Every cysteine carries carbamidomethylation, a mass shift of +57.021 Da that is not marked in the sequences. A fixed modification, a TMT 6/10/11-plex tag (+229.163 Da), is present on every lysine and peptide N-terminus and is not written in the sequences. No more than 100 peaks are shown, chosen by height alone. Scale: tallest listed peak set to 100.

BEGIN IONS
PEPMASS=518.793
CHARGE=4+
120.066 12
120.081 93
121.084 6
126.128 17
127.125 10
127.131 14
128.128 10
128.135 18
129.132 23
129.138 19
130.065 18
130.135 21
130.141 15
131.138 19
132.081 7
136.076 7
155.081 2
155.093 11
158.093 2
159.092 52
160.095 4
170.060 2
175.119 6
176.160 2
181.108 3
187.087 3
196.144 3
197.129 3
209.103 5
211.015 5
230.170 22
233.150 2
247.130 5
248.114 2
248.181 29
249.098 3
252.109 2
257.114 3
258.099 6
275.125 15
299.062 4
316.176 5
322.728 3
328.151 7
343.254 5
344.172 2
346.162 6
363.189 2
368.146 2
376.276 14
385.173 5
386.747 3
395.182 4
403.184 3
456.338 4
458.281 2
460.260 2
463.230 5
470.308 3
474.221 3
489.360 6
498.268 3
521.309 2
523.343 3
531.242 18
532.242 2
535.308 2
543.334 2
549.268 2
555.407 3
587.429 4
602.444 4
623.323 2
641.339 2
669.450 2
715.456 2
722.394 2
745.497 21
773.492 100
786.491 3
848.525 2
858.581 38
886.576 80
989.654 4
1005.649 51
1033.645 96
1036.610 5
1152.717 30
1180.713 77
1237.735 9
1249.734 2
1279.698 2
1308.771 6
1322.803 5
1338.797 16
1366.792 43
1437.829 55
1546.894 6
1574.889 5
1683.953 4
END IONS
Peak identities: y1 +T (120.066), y2 +L (233.150), y4 +HQ (498.268), b1 +K (587.429), b2++ +G (322.728), b3 +E (773.492), b4 +L (886.576), b5 +F (1033.645), b6 +F (1180.713), b7 +W (1366.792), b8 +A (1437.829), b9 +H (1574.889), a3 (745.497), a4 (858.581), a5 (1005.649), a6 (1152.717), a7 (1338.797), a9 (1546.894), internal-AH-CO (181.108), internal-AH (209.103), internal-HH-CO (247.130), internal-HH (275.125), internal-AHH (346.162), internal-WAH (395.182), internal-HHQ (403.184), internal-AHHQ (474.221), internal-WAHH (532.242), immonium F (120.081), immonium W (159.092), tag ion (230.170), reporter ion (126.128), reporter ion (127.125), reporter ion (127.131), reporter ion (128.128), reporter ion (128.135), reporter ion (129.132), reporter ion (129.138), reporter ion (130.135), reporter ion (130.141), reporter ion (131.138), immonium F 13C (121.084), immonium W 13C (160.095)
Proposed sequence: KGELFFWAHHQLT (99%)
Mods: only the fixed ones; Formula: C94[13C]8H148N22[15N]2O22; Intensity explained: 79%; Bonds covered: 11 of 12; Measured neutral mass: 2071.143 Da

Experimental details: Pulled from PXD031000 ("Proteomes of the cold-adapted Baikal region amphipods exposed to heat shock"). Conditions of this sample: organism: Eulimnogammarus cyaneus; material: whole body; mixed conditions: heat shock (24.6 °C, 24 h), control 6 °C before and after exposition, pooled reference. Cleavage enzyme: trypsin. Analysis was carried out on Q Exactive. Where isotope peaks gave a fragment's charge, it was converted to its singly charged m/z.